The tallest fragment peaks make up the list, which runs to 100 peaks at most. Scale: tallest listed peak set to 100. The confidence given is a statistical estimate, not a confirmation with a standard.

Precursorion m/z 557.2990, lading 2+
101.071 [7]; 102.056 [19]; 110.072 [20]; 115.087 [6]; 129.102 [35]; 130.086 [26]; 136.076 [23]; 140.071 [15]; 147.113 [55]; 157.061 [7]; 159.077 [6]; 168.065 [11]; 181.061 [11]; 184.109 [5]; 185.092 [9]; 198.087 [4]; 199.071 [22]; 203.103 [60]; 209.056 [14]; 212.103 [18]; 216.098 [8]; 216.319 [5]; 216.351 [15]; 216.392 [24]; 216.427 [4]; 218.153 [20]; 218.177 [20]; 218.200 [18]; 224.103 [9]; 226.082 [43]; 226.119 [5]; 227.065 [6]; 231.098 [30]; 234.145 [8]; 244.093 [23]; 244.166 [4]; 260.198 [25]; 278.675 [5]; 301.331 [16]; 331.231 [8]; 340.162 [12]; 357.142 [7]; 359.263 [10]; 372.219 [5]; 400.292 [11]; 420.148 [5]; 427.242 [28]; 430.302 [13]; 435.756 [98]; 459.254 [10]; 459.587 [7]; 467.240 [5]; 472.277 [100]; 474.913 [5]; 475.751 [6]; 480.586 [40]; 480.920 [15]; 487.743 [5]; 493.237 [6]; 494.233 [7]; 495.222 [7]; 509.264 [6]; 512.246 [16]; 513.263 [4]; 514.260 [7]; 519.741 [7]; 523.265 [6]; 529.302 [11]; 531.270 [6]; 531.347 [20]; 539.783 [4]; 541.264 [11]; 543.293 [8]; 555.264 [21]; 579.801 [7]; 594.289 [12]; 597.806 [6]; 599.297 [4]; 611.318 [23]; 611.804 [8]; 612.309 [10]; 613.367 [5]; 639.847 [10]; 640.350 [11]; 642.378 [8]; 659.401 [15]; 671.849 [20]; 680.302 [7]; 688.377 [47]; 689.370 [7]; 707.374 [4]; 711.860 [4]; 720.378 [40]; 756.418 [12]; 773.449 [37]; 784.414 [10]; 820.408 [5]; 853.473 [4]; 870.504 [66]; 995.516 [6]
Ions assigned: 147.113 y1; 260.198 y2; 359.263 y3; 430.302 y4; 531.347 y5; 659.401 y6; 773.449 y7; 870.504 y8; 435.756 y8^2; 244.093 b2; 129.102 y1-H2O; 130.086 y1-NH3; 642.378 y6-NH3; 756.418 y7-NH3; 853.473 y8-NH3; 427.242 y8-NH3^2; 226.082 b2-H2O; 227.065 b2-NH3; 102.056 a1; 216.098 a2; 340.162 int PNQ; 512.246 int PNQTA; 611.318 int PNQTAV; 101.071 Q immonium
Hits: {"ENPNQTAVIK": "99%"}
Elemental formula: C47H80N14O17; Calculated mass: 1112.5826 Da; Intensity explained: 38%; Cleavages seen: 8 of 9; Observed mass: 1112.583 Da

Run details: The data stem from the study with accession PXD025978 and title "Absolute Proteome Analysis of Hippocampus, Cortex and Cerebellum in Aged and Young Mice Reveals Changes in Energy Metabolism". This one is from Mus musculus. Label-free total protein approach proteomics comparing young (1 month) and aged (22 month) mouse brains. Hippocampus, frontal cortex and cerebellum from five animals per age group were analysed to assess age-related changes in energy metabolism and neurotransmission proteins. Sample details: strain: C57BL/10J; extract: SDS lysate, MED FASP LysC and trypsin digest. enzyme=trypsin. Instrument: Q Exactive HF, HCD.